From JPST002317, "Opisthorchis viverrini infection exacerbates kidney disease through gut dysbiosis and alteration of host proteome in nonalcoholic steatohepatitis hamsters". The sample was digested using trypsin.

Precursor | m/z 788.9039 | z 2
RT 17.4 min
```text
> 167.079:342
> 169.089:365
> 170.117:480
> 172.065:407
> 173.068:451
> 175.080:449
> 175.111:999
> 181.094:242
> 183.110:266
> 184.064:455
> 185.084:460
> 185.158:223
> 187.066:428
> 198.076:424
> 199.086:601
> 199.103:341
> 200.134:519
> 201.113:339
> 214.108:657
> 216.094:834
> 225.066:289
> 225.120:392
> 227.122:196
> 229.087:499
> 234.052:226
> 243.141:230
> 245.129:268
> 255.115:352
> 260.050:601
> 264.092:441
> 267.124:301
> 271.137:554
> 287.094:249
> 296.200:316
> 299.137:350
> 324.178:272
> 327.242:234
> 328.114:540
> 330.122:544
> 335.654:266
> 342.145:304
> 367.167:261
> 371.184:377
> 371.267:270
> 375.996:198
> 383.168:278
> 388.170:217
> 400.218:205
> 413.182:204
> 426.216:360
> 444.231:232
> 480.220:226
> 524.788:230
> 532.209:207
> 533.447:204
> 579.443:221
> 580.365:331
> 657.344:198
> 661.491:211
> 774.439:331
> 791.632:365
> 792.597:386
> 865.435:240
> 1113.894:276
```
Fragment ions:
- y7, 774.439
- b5-H2O, 413.182
- a3, 245.129
Peptide: GNTASQMIQALSLDK (60%)